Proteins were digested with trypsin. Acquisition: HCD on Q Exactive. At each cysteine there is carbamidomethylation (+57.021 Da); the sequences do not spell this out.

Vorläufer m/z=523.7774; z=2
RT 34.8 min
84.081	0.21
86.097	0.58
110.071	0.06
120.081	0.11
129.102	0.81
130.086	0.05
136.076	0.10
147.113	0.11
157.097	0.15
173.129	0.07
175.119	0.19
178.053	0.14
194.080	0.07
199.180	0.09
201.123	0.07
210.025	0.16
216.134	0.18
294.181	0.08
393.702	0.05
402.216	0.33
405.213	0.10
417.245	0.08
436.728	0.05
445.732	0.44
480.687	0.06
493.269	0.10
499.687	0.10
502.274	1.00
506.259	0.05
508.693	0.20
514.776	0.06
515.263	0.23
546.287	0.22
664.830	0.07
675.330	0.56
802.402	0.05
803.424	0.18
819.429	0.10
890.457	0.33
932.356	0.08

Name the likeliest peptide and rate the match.
* [+43.0058]-LSKEEIER (0.85)

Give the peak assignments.
175.12 = y_1 +R, 417.25 = y_3 +IE, 546.29 = y_4 +E, 675.33 = y_5 +E, 803.42 = y_6 +K, 402.22 = y_6++, 890.46 = y_7 +S, 445.73 = y_7++, 157.10 = b_1 +[+43.0058]-L, 393.70 = y_6-NH3++, 129.10 = a_1, 216.13 = a_2, 514.78 = precursor-H2O++, 515.26 = precursor-NH3++, 84.08 = immonium K-NH3, 86.10 = immonium L/I

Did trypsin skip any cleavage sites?
Yes, 1: after K3.

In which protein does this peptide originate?
Heat shock 70 kDa protein 1-like (HSPA1L, P34931), residues 512 to 519 (other genes whose proteins hold it: 1).